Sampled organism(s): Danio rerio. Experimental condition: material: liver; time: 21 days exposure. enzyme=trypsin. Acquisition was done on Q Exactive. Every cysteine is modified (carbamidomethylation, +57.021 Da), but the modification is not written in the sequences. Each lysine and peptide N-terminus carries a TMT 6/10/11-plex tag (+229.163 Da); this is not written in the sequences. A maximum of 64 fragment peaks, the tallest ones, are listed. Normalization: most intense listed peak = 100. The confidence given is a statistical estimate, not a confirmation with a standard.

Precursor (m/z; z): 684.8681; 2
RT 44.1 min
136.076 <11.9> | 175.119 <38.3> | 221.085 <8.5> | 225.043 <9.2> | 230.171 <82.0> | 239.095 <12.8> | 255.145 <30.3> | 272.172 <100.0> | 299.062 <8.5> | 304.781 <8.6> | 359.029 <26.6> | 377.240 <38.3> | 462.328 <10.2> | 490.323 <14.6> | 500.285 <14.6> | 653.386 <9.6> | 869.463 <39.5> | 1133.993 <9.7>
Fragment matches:
  175.119 y1
  272.172 y2
  500.285 y4
  377.240 b1
  490.323 b2
  653.386 b3
  869.463 b5
  255.145 y2-17
  462.328 a2
  136.076 Imm-Y
  230.171 whole tag
Candidate: FIYTDVEPR
Estimated confidence: 99%
Molecular formula: C61[13C]4H98N13[15N]O18; Calculated monoisotopic mass: 1367.7288 Da; Share of listed intensity explained: 82%; Cleavages seen: 6 of 8; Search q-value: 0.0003; Organism: Danio rerio; Neutral mass: 1367.722 Da